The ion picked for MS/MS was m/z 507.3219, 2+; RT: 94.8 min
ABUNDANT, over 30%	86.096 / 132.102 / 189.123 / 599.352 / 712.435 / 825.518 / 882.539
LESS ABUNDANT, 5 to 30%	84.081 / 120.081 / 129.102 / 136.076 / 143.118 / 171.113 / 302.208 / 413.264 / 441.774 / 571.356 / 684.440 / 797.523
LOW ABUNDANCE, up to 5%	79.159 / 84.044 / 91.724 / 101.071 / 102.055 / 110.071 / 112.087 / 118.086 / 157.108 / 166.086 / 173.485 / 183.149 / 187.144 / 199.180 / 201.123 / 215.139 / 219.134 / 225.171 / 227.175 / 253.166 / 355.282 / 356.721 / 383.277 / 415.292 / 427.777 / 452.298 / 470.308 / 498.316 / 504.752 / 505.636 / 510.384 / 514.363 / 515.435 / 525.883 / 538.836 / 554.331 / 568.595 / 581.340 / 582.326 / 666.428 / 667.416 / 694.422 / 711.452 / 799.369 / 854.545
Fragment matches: 86.096 is immonium L/I, 112.087 is immonium R-NH3, 132.102 is y1, 171.113 is y2-H2O, 187.144 is int(LT-CO), 189.123 is y2, 199.180 is int(LL-CO), 215.139 is int(LT), 227.175 is int(LL), 253.166 is b2-NH3, 302.208 is y3, 355.282 is a3, 356.721 is b6++, 383.277 is b3, 413.264 is b7++, 415.292 is y4, 441.774 is b8++, 498.316 is precursor-H2O++, 571.356 is a5, 581.340 is b5-H2O, 582.326 is b5-NH3, 599.352 is b5, 684.440 is a6, 694.422 is b6-H2O, 712.435 is b6, 797.523 is a7, 825.518 is b7, 854.545 is a8, 882.539 is b8
Assignment: RLLTDILGI [very high]
Mods: none; Elemental formula: C46H84N12O13; Precursor mass error: +1.1 ppm; Bond coverage: 5 of 8; Taxon: Homo sapiens

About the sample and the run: The analysed material came from Homo sapiens. Sample conditions: run type: fraction series; strain: SK-N-MC expressing HLA-A*02:01; material: cells; health: Ewing sarcoma; treatment: interferon gamma; dose: 100 IU/mL; time: 24 h; extract: HLA class I peptides (bb7.2 immunoprecipitation); fraction: 9. The peptides were not produced by a protease digestion step. Peptides were fragmented with HCD and the spectra were recorded on Orbitrap Fusion.